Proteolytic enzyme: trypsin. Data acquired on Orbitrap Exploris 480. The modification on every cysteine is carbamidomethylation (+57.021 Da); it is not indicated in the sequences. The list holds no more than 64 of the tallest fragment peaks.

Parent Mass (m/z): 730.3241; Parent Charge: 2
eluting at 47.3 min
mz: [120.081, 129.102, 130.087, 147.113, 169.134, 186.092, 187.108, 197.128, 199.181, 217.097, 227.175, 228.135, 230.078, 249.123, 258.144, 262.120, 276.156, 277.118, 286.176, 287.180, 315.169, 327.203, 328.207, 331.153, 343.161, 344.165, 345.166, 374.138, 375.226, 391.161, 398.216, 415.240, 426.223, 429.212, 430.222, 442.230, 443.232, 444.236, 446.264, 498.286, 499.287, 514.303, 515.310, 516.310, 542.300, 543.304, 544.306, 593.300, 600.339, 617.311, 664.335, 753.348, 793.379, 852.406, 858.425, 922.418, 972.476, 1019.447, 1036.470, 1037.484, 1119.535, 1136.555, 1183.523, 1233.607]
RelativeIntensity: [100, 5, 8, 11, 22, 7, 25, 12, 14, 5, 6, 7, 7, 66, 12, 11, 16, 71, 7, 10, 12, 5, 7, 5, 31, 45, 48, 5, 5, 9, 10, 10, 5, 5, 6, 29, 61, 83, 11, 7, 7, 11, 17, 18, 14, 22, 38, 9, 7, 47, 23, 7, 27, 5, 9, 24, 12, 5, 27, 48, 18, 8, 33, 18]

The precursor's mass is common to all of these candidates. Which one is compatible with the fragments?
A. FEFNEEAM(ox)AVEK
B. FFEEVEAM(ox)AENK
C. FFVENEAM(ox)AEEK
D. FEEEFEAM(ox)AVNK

A, peptide FEFNEEAM(ox)AVEK. Looking at matched b and y ions, we get 11 for A, 2 for B, 2 for C and 3 for D.

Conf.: almost certain
Explained peaks: 120.08 immonium F; 277.12 b(2); 249.12 a(2); 1183.52 y(10); 793.38 y(7); 1036.47 y(9); 922.42 y(8); 664.34 y(6); 1119.54 y(10)-CH4SO; 276.16 y(2); 258.14 y(2)-H2O; 446.26 y(4); 147.11 y(1); 858.43 y(8)-CH4SO; 593.30 y(5); 391.16 internal EFN; 130.09 y(1)-NH3; 600.34 y(6)-CH4SO; 129.10 y(1)-H2O; 375.23 y(3); 1019.45 y(9)-NH3